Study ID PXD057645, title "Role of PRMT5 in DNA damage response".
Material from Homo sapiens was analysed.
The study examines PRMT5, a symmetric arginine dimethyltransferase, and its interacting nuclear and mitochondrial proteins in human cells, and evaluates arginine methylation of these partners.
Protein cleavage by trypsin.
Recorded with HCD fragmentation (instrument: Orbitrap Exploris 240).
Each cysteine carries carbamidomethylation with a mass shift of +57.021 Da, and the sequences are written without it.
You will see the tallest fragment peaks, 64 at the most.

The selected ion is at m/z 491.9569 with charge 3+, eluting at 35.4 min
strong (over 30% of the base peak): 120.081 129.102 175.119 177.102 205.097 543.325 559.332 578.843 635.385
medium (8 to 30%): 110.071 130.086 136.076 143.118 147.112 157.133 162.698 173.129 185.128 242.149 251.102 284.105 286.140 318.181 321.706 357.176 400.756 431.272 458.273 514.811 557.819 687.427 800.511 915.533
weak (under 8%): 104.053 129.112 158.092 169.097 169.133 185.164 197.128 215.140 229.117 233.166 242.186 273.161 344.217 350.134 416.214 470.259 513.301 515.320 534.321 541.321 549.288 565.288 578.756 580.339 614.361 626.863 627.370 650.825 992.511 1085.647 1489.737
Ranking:
#1 GFIAGIDLKQQKR (99%)
Molecular formula: C66H112N20O18 | Theoretical neutral mass: 1472.8463 Da | Share of listed intensity explained: 61% | Backbone bonds with an ion: 9 of 12 | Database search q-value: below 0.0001 | Protein's organism: Homo sapiens | Order taken from the database: G1-F2, I6-D7, Q11-K12
Peak assignments:
120.081	Imm-F
129.112	Imm-R
157.133	internal IA-CO
158.092	y1-NH3
175.119	y1
177.102	a2
185.128	internal IA
205.097	b2
229.117	internal ID
242.149	internal IAG
242.186	internal LK
286.140	internal GID
318.181	b3
344.217	y5++
357.176	internal AGID
400.756	y6++
431.272	y3
458.273	b9++
514.811	y8++
534.321	y9-H2O++
541.321	y4-H2O
543.325	y9++
578.843	y10++
635.385	y11++
687.427	y5
800.511	y6
915.533	b9
1085.647	y9